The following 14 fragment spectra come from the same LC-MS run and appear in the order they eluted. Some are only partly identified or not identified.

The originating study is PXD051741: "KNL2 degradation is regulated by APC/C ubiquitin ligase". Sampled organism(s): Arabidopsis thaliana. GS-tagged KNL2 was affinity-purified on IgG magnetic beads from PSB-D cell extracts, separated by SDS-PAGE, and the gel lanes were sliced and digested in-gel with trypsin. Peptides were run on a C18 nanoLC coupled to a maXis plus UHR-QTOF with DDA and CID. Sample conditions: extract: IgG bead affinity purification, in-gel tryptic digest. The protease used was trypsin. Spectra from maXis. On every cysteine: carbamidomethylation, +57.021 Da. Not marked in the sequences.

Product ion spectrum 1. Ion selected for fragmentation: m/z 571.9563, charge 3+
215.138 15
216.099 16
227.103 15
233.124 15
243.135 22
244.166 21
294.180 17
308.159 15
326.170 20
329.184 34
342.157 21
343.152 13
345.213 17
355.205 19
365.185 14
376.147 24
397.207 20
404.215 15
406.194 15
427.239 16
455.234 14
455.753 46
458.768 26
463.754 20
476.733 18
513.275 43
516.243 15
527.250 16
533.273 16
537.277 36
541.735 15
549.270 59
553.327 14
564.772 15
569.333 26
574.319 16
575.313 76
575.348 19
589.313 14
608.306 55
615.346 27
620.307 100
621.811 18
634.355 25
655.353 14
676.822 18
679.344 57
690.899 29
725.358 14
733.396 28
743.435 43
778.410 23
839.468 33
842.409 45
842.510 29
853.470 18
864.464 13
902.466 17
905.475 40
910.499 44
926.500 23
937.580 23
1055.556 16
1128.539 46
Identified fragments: y6 (679.344), y5 (608.306), y10 (1128.539), y7 (842.409), y6-64 (615.346), y7-64 (778.410), y8-18^2+ (476.733), y4-18 (533.273), y10^2+ (564.772), b4-18 (455.234)
Match: EMVILGTQYAGEM[+15.9949]KK, probability 90%
Mods: oxidation on M13; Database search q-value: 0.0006; Measured neutral mass: 1712.847 Da

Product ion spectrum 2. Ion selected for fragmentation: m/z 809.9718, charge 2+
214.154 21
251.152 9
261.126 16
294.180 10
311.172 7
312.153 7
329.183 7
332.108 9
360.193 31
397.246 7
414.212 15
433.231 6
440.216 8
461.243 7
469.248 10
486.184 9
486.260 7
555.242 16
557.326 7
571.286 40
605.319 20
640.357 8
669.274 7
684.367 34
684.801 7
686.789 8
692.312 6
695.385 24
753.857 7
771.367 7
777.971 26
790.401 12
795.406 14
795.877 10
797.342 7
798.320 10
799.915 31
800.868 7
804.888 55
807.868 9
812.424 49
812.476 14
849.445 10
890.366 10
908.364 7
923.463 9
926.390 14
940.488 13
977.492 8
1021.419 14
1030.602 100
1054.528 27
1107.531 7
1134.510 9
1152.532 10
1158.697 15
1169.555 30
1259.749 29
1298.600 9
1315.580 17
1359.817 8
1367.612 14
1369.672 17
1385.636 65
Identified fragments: y9 (1030.602), b3 (360.193), y11 (1259.749), p-64^2+ (777.971), b2 (261.126), y10 (1158.697), b4-64 (397.246), b4 (461.243)
Match: M[+15.9949]IVTKPLYVALAQR, probability 90%
Mods: oxidation on M1; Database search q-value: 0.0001; Measured neutral mass: 1617.929 Da

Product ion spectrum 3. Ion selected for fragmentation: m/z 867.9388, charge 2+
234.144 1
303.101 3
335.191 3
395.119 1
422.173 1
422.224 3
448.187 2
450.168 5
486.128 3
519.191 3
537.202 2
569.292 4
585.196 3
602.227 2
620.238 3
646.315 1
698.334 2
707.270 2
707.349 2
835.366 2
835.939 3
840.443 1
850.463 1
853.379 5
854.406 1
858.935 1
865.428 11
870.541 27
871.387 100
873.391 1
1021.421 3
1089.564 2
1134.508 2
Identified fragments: p-64^2+ (835.939), y10 (1089.564), b5 (646.315), y2 (234.144), p-18^2+ (858.935), b7-17 (873.391)
Match: KWETTPM[+15.9949]DIAAQISK, probability 60%
Measured neutral mass: 1733.863 Da

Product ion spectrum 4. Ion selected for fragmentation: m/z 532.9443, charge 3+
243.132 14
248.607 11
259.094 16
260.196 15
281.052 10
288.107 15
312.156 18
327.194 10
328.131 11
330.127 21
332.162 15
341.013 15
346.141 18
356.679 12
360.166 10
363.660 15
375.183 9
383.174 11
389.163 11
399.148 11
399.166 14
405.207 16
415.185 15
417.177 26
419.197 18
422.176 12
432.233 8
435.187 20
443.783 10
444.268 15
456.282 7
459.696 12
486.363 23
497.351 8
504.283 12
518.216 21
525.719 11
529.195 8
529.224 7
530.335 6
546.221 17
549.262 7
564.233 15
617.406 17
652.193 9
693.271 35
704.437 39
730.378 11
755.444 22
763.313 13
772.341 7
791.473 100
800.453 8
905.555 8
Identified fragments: y7 (791.473), y6 (704.437), b6 (693.271), b4-18 (417.177), y4 (486.363), int. AEE (330.127), b4 (435.187), b3-18 (346.141), int. ISSM (419.197), b5-18 (546.221), y5 (617.406), int. EE (259.094), int. SMI (332.162), b5 (564.233), y2 (260.196), y8-17^2+ (444.268), int. EI (243.132)
Match: EFSAEEISSMILIK, probability 99%
Mods: none; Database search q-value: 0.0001; Protein: Heat shock 70 kDa protein 3 (HSP70-3, O65719); Measured neutral mass: 1595.811 Da

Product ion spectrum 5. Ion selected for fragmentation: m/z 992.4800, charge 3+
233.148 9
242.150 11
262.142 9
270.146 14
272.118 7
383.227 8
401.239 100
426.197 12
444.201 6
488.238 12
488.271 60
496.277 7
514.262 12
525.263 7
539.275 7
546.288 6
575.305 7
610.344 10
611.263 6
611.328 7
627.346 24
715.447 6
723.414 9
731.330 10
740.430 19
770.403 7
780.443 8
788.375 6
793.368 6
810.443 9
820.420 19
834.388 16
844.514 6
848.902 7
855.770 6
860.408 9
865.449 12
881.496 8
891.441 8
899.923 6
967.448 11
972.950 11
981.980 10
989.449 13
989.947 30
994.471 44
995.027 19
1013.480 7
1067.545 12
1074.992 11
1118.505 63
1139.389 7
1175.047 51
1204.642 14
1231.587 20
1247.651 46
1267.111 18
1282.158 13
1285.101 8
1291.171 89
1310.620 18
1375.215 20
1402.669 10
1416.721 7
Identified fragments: y19^2+ (1118.505), y20^2+ (1175.047), b7 (627.346), y21^2+ (1231.587), b8 (740.430), y23^2+ (1310.620), y22^2+ (1267.111), b6 (514.262), b5-17 (426.197), b3 (242.150), y18^2+ (1074.992), b9-17 (810.443)
Match: GLANSALISAVDDVLWDM[+15.9949]NRPLEGDCK, probability 90%
Mods: oxidation on M18; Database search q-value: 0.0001; Measured neutral mass: 2974.418 Da

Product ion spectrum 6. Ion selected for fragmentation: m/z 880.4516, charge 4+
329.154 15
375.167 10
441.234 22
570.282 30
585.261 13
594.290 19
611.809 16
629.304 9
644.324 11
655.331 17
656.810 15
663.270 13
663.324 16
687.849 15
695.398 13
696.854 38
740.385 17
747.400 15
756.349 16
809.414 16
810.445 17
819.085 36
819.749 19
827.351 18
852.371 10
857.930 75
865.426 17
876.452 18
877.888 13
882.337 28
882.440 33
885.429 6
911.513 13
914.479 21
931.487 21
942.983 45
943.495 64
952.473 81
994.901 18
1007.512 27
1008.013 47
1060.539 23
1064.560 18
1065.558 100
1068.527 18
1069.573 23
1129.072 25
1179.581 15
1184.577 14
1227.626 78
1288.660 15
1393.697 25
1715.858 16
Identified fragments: b9 (1065.558), b8 (952.473), y22^2+ (1227.626), y15^2+ (857.930), y18^2+ 13C (1008.013), y17^2+ (942.983), b12^2+ (696.854), y18^2+ (1007.512), y9 (1060.539), int. EIPT (441.234), y16^2+ (914.479), int. PSEILD (655.331), y14^2+ (809.414), y11 (1288.660), b12-18^2+ (687.849)
Match: KTEIFGFEIPTEIEGIPSEILDPVNSWSDKK, probability 90%
Mods: none; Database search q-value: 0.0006; Measured neutral mass: 3517.777 Da

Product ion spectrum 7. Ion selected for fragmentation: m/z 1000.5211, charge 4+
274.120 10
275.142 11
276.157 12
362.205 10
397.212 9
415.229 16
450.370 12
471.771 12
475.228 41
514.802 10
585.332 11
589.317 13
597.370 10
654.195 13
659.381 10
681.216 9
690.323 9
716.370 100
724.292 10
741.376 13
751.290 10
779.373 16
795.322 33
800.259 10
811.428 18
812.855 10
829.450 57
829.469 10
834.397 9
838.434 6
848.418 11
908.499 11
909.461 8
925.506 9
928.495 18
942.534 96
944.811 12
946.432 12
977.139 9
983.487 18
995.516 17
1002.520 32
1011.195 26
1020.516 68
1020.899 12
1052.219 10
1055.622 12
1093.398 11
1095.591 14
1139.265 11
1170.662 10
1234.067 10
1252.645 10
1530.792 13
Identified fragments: y6 (716.370), y8 (942.534), y7 (829.450), y4 (475.228), y7^2+ (415.229), y8^2+ (471.771), y9 (1055.622), y10^2+ (585.332), y8-17 (925.506)
Match: DYSQYYRTIEELQNKILTATVDNANILLQIDNAR, probability 60%
Measured neutral mass: 3998.055 Da

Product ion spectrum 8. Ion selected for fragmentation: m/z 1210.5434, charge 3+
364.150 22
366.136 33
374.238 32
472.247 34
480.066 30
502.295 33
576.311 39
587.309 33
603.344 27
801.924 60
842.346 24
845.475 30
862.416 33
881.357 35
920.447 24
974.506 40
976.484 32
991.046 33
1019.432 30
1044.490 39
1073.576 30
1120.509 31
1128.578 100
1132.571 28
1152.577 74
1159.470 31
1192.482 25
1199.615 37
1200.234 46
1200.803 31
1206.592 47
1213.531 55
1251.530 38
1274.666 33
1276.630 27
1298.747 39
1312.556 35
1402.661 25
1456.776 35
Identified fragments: y11 (1128.578), y12 (1199.615)
Match: QSGDDEAMALDETFCNALEYGLAPTGGWGLGIDR, probability 55%
Measured neutral mass: 3628.608 Da

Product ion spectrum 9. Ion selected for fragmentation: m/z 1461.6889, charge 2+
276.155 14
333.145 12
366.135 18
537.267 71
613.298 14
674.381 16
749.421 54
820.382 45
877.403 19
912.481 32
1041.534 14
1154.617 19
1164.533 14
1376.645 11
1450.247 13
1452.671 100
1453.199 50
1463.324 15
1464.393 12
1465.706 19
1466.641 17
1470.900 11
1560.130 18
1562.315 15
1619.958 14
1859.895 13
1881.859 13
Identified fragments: p-18^2+ (1452.671), y4 (537.267), y6 (749.421), p-17^2+ (1453.199), b8 (820.382), y7 (912.481), y9 (1154.617), b9 (877.403), y8 (1041.534), y15 (1859.895), b18 (1881.859)
Match: ATNGDTFLGGEDFDNTLLEYLVNEFK, probability 90%
Mods: none; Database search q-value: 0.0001; Measured neutral mass: 2921.363 Da

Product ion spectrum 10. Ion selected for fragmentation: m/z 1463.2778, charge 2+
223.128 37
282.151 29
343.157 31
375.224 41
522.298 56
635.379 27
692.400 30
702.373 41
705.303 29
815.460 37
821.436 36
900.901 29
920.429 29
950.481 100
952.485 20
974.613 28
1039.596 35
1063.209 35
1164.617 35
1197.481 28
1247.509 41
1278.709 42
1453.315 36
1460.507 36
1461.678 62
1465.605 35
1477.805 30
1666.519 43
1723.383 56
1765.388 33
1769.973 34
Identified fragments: y8 (950.481), y4 (522.298), y3 (375.224), b6 (702.373), b7 (815.460), y7 (821.436), y10 (1164.617), y6 (692.400), y13 (1477.805), y5 (635.379)
Match: NVLIFDLGGGTFDVSLLTIEEGIFEVK, probability 90%
Mods: none; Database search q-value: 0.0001; Measured neutral mass: 2924.541 Da

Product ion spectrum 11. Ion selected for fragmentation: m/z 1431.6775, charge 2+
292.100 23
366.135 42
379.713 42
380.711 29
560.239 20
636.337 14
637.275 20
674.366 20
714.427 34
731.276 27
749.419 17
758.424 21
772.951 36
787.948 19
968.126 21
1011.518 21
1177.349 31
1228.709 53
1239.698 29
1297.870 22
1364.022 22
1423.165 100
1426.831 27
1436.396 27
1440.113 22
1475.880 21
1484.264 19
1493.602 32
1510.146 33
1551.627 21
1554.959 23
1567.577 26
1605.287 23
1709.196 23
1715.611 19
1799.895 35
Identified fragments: p-17^2+ (1423.165), y15 (1799.895), y8 (1011.518), b6 (560.239), y6 (749.419), y5 (636.337)
Match: ATNGDTFLGGEDFDNALLDFLVNEFK, probability 60%
Measured neutral mass: 2861.340 Da

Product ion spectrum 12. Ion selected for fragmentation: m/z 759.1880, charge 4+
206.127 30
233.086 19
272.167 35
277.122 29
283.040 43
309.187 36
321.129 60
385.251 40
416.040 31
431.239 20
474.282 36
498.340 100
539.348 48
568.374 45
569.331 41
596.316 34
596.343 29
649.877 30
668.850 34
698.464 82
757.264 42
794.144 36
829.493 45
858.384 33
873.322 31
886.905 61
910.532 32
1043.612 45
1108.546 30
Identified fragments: y4 (498.340), y6 (698.464), y7 (829.493), b5 (569.331), y3 (385.251), y2 (272.167), b8 (910.532)
Match: VQDLLLLDVTPLSLGLETAGGVMTVLIPR, probability 90%
Mods: none; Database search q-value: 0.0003; Measured neutral mass: 3032.723 Da

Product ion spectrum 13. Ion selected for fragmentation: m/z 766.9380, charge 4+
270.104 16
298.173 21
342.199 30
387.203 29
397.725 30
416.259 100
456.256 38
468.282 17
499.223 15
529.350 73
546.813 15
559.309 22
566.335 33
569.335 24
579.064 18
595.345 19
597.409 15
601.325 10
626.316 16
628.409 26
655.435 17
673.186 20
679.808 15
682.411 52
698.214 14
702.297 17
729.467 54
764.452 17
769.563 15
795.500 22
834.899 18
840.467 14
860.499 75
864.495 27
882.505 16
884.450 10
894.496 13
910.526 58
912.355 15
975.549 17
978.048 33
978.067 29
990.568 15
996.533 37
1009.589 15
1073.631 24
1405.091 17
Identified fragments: y3 (416.259), y7 (860.499), y4 (529.350), b8 (910.526), y6 (729.467), b6 (682.411), y19^2+ (978.048), int. DLL (342.199), y5 (628.409), b5 (569.335), y10 (1073.631), b7 (795.500), int. VTP (298.173), int. PLSLG (468.282), b9 (1009.589)
Match: VQDLLLLDVTPLSLGLETAGGVMTVLIQR, probability 90%
Mods: none; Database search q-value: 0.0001; Protein: Heat shock 70 kDa protein 3 (HSP70-3, O65719); Measured neutral mass: 3063.723 Da

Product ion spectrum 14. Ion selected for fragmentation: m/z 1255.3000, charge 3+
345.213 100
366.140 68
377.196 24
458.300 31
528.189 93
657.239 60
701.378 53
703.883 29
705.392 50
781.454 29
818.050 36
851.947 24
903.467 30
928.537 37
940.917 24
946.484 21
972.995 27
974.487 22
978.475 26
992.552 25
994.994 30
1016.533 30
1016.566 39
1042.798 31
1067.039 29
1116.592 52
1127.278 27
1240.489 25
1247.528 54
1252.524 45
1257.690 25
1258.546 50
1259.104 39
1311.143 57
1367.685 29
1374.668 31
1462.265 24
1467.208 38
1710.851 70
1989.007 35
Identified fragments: y3 (345.213), y6 (701.378), b9 (1016.566), b18 (1989.007), y4 (458.300), y25^2+ (1374.668), b8 (903.467)
Match: LGEVEYLVLDEADQMLAVGFEEAVESILENLPTK, probability 60%
Measured neutral mass: 3762.878 Da